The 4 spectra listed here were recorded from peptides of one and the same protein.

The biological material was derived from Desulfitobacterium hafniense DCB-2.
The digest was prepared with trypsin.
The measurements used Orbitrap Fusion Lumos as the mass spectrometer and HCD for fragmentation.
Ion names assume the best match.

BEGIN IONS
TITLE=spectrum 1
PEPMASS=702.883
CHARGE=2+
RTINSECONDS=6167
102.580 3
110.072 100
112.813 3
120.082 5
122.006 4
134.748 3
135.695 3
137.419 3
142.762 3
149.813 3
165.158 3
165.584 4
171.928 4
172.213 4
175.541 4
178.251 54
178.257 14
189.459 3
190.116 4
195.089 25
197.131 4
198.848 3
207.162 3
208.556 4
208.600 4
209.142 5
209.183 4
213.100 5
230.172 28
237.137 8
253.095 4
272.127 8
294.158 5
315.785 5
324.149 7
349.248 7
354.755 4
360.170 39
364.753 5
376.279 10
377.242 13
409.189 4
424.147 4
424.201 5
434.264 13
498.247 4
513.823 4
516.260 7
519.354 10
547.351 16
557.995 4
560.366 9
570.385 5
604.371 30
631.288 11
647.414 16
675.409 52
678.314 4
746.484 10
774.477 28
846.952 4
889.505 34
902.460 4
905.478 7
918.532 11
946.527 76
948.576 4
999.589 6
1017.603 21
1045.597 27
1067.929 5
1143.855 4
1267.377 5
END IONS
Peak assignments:
360.170: y3
516.260: y5
631.288: y6
377.242: b1
434.264: b2
547.351: b3
604.371: b4
675.409: b5
774.477: b6
889.505: b7
946.527: b8
1045.597: b9
349.248: a1
519.354: a3
647.414: a5
746.484: a6
918.532: a8
1017.603: a9
195.089: HG internal
209.142: VH-28 internal
237.137: VH internal
272.127: VDG internal
294.158: GVH internal
409.189: DGVH internal
110.072: imm H
120.082: imm F
230.172: cleaved tag
Best match: [+229.1629]-FGLGAVDGVHGF
P(correct): 99%

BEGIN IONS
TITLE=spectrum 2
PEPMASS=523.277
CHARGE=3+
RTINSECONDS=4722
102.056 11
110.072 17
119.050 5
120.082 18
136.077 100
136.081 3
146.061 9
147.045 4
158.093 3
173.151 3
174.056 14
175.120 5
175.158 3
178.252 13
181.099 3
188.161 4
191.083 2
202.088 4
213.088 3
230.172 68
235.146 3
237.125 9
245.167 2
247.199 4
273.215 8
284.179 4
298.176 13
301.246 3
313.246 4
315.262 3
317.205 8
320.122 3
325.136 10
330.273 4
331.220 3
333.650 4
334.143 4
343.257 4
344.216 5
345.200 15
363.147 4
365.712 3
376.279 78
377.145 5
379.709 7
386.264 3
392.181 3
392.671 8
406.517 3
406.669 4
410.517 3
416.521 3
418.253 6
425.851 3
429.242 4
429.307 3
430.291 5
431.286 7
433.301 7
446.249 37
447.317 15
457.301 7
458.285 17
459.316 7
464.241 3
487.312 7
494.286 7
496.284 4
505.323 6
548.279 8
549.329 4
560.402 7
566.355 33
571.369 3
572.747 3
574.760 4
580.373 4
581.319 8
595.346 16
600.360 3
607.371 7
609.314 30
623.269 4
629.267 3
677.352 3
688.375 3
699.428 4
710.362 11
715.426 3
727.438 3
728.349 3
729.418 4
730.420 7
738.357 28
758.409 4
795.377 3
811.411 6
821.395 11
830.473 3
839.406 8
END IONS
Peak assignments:
376.279: y1
566.355: y2
729.418: y3
830.473: y4
317.205: b1
446.249: b2
609.314: b3
738.357: b4
839.406: b5
549.329: y2-17
821.395: b5-18
418.253: a2
581.319: a3
710.362: a4
811.411: a5
102.056: imm E
136.077: imm Y
230.172: cleaved tag
Best match: [+229.1629]-SEYETYW[+3.9949]K[+229.1629]
P(correct): 90%

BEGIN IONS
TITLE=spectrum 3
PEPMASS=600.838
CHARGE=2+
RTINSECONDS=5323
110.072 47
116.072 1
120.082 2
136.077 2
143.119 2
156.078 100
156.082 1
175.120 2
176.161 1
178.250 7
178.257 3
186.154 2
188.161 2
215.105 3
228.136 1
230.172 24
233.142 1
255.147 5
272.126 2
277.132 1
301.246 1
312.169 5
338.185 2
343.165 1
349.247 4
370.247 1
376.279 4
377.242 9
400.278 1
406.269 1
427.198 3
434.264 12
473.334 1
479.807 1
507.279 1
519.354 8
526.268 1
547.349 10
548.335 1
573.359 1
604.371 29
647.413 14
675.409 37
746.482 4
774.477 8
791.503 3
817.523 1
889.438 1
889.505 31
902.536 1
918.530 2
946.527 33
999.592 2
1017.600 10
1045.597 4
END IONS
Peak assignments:
156.078: y1
255.147: y2
312.169: y3
427.198: y4
526.268: y5
377.242: b1
434.264: b2
547.349: b3
604.371: b4
675.409: b5
774.477: b6
889.505: b7
946.527: b8
1045.597: b9
349.247: a1
406.269: a2
519.354: a3
647.413: a5
746.482: a6
918.530: a8
1017.600: a9
215.105: VD internal
228.136: GLG internal
272.126: VDG internal
343.165: GAVD internal
110.072: imm H
120.082: imm F
230.172: cleaved tag
Best match: [+229.1629]-FGLGAVDGVH
P(correct): 99%

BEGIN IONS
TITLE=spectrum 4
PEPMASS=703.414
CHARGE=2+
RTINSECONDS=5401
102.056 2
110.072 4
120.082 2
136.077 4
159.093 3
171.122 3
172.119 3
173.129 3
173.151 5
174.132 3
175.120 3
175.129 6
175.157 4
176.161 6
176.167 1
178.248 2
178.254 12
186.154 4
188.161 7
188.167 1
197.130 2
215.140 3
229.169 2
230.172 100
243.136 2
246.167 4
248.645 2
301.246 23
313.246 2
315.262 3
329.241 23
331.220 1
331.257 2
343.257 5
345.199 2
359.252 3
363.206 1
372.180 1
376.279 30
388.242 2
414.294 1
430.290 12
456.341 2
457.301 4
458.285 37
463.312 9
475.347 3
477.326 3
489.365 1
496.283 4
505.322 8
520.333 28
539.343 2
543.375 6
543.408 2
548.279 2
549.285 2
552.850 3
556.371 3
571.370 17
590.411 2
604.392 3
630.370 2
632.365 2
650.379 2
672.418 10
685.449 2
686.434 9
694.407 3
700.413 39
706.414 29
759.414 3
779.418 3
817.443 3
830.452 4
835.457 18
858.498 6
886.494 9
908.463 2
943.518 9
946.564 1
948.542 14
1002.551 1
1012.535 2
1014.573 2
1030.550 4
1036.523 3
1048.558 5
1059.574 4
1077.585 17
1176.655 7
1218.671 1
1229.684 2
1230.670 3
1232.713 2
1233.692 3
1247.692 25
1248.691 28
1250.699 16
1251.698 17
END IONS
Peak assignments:
376.279: y1
463.312: y2
520.333: y3
706.414: y4
835.457: y5
948.542: y6
1077.585: y7
329.241: b1
458.285: b2
571.370: b3
700.413: b4
886.494: b5
943.518: b6
1030.550: b7
359.252: y1-17
345.199: y4-17(2+)
817.443: y5-18
1059.574: y7-18
1012.535: b7-18
301.246: a1
430.290: a2
543.375: a3
672.418: a4
858.498: a5
1002.551: a7
694.407: p-18(2+)
215.140: EL-28 internal
243.136: EL internal
372.180: ELE internal
102.056: imm E
159.093: imm W
230.172: cleaved tag
Best match: [+229.1629]-VELEWGSK[+229.1629]
P(correct): 99%

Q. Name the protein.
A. D-lactate dehydrogenase (cytochrome) (Dhaf_3228, B8G1J4).

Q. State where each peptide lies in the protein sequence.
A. SEYETYWK (400-407), VELEWGSK (518-525), FGLGAVDGVH (682-691), FGLGAVDGVHGF (682-693).

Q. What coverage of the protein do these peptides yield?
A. Coverage by residue: 28 of 978 (3%).